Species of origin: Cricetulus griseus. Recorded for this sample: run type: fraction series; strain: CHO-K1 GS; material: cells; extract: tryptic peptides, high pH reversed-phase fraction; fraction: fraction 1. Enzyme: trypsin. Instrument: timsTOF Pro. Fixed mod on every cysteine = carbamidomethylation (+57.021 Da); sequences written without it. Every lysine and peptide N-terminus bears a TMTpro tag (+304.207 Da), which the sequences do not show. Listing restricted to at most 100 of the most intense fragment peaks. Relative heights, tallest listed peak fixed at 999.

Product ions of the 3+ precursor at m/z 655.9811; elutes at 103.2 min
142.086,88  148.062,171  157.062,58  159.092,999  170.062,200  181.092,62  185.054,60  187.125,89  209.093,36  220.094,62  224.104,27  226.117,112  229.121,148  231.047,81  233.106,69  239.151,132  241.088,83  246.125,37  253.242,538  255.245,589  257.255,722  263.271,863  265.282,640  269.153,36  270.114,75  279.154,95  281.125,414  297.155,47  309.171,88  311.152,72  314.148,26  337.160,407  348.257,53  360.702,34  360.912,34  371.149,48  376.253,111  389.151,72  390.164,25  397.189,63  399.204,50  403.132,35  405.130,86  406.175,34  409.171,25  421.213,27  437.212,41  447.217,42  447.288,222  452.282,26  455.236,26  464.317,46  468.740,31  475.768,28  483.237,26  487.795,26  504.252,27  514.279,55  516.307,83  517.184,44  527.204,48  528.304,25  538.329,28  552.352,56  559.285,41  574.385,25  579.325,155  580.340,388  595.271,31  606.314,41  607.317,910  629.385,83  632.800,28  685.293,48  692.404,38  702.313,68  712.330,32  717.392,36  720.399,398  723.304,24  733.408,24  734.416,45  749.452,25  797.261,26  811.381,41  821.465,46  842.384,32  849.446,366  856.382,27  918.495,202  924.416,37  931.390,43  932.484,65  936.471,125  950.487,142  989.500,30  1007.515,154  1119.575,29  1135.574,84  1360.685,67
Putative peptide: AACLESAQEPAGAWSN
Chance of being right: 0.99
Next best: -
Mods: only the fixed ones
Elemental formula: C77[13C]7H129N21[15N]2O29S
Calculated monoisotopic mass: 1964.9223 Da
Error: -0.4 ppm
Intensity explained: 32%
Backbone bonds with an ion: 11 of 15
Taxon: Cricetulus griseus
Specificity: one end was not made by the enzyme
Fragment matches: y2+ (220.094) | y3+ (406.175) | y7+ (702.313) | b1+ (376.253) | b2+ (447.288) | b3+ (607.317) | b4+ (720.399) | b5+ (849.446) | b6+ (936.471) | b7+ (1007.515) | b8+ (1135.574) | y3-NH3+ (389.151) | y7-NH3+ (685.293) | b7-H2O+ (989.500) | a1+ (348.257) | a3+ (579.325) | a4+ (692.404) | PAG internal (226.117) | PAGA internal (297.155) | PAGAW internal (483.237) | W immonium (159.092)